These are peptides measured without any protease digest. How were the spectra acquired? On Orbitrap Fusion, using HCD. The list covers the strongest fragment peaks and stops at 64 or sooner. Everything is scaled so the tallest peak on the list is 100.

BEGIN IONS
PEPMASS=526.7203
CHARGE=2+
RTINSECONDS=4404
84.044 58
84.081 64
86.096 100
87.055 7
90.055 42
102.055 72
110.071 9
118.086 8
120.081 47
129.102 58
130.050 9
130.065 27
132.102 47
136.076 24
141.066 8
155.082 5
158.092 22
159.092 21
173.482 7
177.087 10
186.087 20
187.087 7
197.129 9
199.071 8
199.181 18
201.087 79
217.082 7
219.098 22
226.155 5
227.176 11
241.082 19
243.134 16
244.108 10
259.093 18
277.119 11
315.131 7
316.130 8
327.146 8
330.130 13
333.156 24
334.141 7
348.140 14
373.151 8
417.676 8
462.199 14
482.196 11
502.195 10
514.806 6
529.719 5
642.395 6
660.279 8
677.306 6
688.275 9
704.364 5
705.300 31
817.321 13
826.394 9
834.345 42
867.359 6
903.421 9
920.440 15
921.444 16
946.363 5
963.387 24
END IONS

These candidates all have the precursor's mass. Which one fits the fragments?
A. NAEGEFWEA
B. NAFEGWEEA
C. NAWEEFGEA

Choice B (NAFEGWEEA). Matching the b and y ions to the spectrum gives 7 for A, 10 for B and 6 for C.

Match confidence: 99%
Labelled peaks:
y2-H2O 201.087
immonium E 102.055
immonium E-H2O 84.044
immonium F 120.081
y1 90.055
b7 834.345
b6 705.300
b3 333.156
b8 963.387
y2 219.098
a2 158.092
immonium W 159.092
b2 186.087
y3 348.140
b4 462.199
y3-H2O 330.130
b7-NH3 817.321
b5-NH3 502.195
b6-NH3 688.275
b3-NH3 316.130
int(EGW) 373.151
int(FEG) 334.141
a1 87.055
a6 677.306
y7 867.359
b8-NH3 946.363